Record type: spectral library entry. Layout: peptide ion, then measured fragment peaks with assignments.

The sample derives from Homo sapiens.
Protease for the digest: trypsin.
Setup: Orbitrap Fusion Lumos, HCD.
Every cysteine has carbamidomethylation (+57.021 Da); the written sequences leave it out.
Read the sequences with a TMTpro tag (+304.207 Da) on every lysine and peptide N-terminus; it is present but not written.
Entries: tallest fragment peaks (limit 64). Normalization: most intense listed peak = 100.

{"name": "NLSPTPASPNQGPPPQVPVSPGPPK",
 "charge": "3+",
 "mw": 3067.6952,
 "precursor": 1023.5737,
 "mz": [155.081, 169.133, 178.404, 178.411, 226.118, 284.160, 309.192, 323.171, 323.216, 325.187, 340.161, 392.229, 394.244, 397.183, 400.253, 419.257, 420.224, 422.239, 443.770, 451.320, 477.245, 491.297, 504.347, 519.292, 532.342, 541.830, 548.373, 576.314, 595.283, 601.364, 619.374, 645.426, 652.305, 702.447, 726.382, 734.890, 752.447, 752.948, 773.445, 789.479, 799.500, 800.973, 801.474, 817.474, 829.484, 850.405, 886.532, 915.469, 957.570, 981.198, 985.564, 1044.603, 1054.585, 1072.597, 1082.653, 1181.723, 1283.692, 1406.831, 1411.751, 1424.778, 1451.750, 1468.773, 1503.886, 1565.827],
 "intensity": [5, 5, 29, 18, 6, 8, 8, 10, 19, 4, 5, 4, 8, 6, 18, 12, 21, 13, 11, 12, 4, 16, 4, 24, 20, 5, 22, 10, 4, 4, 46, 55, 5, 25, 4, 11, 15, 15, 4, 7, 100, 21, 25, 56, 3, 3, 37, 5, 4, 5, 29, 6, 14, 48, 85, 7, 9, 7, 13, 4, 8, 24, 7, 4],
 "assignment": ["int. GP", "", "", "", "int. PQ", "int. PVS", "", "int. PPQ", "y3++", "int. PQV", "int. PNQ", "", "", "int. PNQG", "y5++", "b1", "int. PPPQ", "int. PPQV", "y6++", "y1", "", "", "a2", "int. PPPQV", "b2", "y8++", "y2", "", "int. PASPNQ", "b3-H2O", "b3", "y3", "", "y4", "", "", "y12++", "y12++ iso1", "", "a5", "y5", "y13++", "y13++ iso1", "b5", "y14++", "", "y6", "", "a7", "", "b7", "a8", "b8-H2O", "b8", "y8", "y9", "b10", "y11", "b11", "", "b12-NH3", "b12", "y12", "b13"]}
Conf.: 0.99

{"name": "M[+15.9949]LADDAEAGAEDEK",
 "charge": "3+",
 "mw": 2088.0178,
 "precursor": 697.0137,
 "mz": [155.081, 173.092, 178.404, 178.411, 183.076, 199.071, 201.087, 227.066, 230.170, 245.077, 246.156, 270.108, 288.119, 302.098, 305.214, 316.114, 318.206, 318.689, 359.156, 373.135, 376.203, 388.288, 433.716, 451.320, 452.250, 469.234, 524.751, 533.756, 538.352, 558.814, 562.352, 565.334, 572.373, 580.362, 607.341, 635.405, 636.371, 655.868, 656.369, 665.394, 687.400, 695.389, 751.398, 802.427, 806.421, 824.432, 845.505, 866.424, 873.463, 895.469, 937.461, 952.489, 976.422, 1002.505, 1023.527, 1066.504, 1073.541, 1137.541, 1148.564, 1232.578, 1233.577, 1236.588, 1237.592, 1238.596],
 "intensity": [10, 10, 31, 30, 9, 9, 30, 10, 16, 8, 41, 16, 9, 19, 18, 13, 8, 32, 11, 8, 13, 14, 60, 100, 53, 43, 9, 18, 8, 9, 18, 75, 8, 61, 10, 20, 48, 8, 10, 43, 9, 95, 26, 22, 16, 51, 8, 80, 14, 17, 50, 35, 16, 22, 15, 29, 9, 11, 18, 23, 24, 13, 15, 20],
 "assignment": ["", "int. AE-CO", "", "", "int. AE-H2O", "", "int. AE", "int. ED-H2O", "", "int. ED", "", "", "", "int. ADD", "whole tag", "int. DAE", "", "", "", "int. ADDA", "", "", "", "y1", "b1", "", "", "", "", "", "y2-H2O", "b2", "b3-CH4SO", "y2", "", "", "b3", "", "", "", "b4-CH4SO", "y3", "b4", "b5-CH4SO", "y4-H2O", "y4", "", "b5", "b6-CH4SO", "y5", "b6", "y6", "", "b7-CH4SO", "y7", "b7", "b8-CH4SO", "b8", "", "", "", "", "", ""]}
Conf.: 0.99